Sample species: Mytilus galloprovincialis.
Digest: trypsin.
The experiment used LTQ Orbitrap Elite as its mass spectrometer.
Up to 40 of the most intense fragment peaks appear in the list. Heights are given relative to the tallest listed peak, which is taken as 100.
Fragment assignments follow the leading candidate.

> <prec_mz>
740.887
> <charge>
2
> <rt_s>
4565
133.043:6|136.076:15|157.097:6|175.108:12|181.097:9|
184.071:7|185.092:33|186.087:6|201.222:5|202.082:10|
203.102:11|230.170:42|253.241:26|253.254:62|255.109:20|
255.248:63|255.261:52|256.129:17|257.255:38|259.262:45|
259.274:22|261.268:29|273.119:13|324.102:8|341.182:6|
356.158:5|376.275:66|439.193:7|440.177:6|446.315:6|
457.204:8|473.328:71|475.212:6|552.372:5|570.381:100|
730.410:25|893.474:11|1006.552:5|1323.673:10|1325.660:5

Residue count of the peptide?
11 residues long.

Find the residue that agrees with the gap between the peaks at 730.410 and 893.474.
For a gap of 163.064, the match is tyrosine (Y), with residue mass 163.063.

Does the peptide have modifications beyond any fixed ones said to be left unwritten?
Yes, it bears carbamidomethylation on C8 and a TMT 6/10/11-plex tag on K11.

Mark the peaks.
570.38 [y3+]; 473.33 [y2+]; 376.28 [y1+]; 230.17 [tag ion]; 185.09 [b2-H2O+]; 730.41 [y4+]; 255.11 [internal ANS-H2O]; 256.13 [b3-H2O+]; 136.08 [immonium Y]; 273.12 [internal ANS]; 175.11 [a2+]; 893.47 [y5+]; 203.10 [b2+]; 202.08 [internal NS]; 324.10 [internal YC(cam)]; 457.20 [b5-H2O+]; 184.07 [internal NS-H2O]; 475.21 [b5+]; 186.09 [internal AN]; 133.04 [immonium C(cam)]; 552.37 [y3-H2O+]; 1006.55 [y6+]

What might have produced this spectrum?
#1 TTANSIYC(cam)PPK(tmt) [99%]

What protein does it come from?
26S proteasome regulatory subunit N6 (MGAL_10B067305, A0A8B6CCJ8), residues 191 to 201.